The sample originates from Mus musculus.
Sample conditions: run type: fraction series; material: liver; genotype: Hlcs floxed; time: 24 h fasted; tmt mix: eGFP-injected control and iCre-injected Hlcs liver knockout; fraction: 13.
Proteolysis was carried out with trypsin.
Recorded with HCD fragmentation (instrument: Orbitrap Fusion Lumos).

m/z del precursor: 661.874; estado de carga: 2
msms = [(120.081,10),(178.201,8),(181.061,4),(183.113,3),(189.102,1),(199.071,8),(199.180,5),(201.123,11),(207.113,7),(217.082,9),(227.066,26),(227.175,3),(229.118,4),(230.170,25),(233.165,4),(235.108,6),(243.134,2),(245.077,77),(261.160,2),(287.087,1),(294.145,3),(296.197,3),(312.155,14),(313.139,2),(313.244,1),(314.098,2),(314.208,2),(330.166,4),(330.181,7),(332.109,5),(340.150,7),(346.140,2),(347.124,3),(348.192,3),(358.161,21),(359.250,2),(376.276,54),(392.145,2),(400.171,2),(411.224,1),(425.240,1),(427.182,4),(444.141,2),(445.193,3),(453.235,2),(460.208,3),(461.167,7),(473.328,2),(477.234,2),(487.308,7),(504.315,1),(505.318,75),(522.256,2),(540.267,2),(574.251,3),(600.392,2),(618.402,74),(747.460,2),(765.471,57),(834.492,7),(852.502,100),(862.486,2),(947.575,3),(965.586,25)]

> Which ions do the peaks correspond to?
120.08 is immonium F; 183.11 is internal LS-18; 199.18 is internal IL-28; 201.12 is internal LS; 207.11 is internal SF-28; 217.08 is a(2); 227.07 is b(2)-18; 227.18 is internal IL; 229.12 is internal DI; 230.17 is whole tag; 233.17 is internal FL-28; 235.11 is internal SF; 243.13 is internal LE; 245.08 is b(2); 261.16 is internal FL; 296.20 is internal ILS-18; 314.21 is internal ILS; 330.17 is a(3); 330.18 is internal LSF-18; 340.15 is b(3)-18; 348.19 is internal LSF; 358.16 is b(3); 359.25 is y(1)-17; 376.28 is y(1); 453.24 is b(4)-18; 477.23 is internal SFLE; 487.31 is y(2)-18; 505.32 is y(2); 540.27 is b(5)-18; 600.39 is y(3)-18; 618.40 is y(3); 747.46 is y(4)-18; 765.47 is y(4); 834.49 is y(5)-18; 852.50 is y(5); 947.58 is y(6)-18; 965.59 is y(6)

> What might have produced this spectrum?
EDILSFLEK[+229.1629] [confident]

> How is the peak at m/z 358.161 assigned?
The signal at m/z 358.161 corresponds to b(3), namely the first 3 residues (EDI), charge 1+.